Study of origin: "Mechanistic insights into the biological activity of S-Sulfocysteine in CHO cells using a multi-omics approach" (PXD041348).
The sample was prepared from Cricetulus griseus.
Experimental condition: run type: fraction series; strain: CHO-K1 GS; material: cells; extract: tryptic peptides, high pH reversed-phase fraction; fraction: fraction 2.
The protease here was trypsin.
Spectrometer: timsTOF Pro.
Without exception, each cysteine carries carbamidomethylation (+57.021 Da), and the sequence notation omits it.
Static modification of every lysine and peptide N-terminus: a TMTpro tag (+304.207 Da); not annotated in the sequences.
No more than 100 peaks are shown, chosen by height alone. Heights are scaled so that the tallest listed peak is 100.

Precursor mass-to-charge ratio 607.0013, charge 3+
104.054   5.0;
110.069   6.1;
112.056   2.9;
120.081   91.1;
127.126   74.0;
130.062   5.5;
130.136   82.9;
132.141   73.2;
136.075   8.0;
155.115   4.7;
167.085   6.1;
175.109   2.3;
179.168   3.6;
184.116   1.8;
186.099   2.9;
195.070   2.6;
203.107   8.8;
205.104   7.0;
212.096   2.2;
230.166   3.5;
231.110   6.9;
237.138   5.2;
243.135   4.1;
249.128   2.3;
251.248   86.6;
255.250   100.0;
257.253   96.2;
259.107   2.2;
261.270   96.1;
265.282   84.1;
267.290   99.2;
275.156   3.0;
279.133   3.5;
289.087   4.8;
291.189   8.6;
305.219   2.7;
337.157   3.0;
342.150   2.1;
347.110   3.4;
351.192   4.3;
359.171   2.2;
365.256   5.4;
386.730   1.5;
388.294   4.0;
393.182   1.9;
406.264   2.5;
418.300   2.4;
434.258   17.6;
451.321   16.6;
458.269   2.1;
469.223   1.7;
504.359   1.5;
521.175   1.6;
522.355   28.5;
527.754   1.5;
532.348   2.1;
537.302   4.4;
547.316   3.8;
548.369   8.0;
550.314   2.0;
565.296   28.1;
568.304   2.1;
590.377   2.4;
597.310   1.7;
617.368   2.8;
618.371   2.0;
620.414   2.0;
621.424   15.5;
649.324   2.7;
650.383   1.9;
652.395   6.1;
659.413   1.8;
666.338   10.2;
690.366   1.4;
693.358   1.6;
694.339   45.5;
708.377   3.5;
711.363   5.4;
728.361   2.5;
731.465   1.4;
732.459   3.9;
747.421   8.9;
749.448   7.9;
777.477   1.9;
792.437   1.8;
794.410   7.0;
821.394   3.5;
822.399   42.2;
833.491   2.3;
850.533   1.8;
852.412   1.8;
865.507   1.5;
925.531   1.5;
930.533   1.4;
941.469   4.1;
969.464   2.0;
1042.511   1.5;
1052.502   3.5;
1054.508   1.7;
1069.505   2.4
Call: EMEQFTQVAK - 99%
Molecular formula: C68[13C]14H133N15[15N]4O24S
Explained intensity: 40%
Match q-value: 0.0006
Protein match: NADH dehydrogenase [ubiquinone] 1 beta subcomplex subunit 10 (Ndufb10, G3HBP7)
Observed mass: 1817.982 Da
Peak annotations: 120.081 F immonium, 130.136 tag reporter, 127.126 tag reporter, 132.141 tag reporter, 694.339 b3, 822.399 b4, 522.355 y2, 565.296 b2, 434.258 b1, 451.321 y1, 621.424 y3, 666.338 a3, 104.054 M immonium, 537.302 a2, 941.469 a5, 732.459 y4-NH3, 1052.502 b6-H2O, 406.264 a1, 969.464 b5, 850.533 y5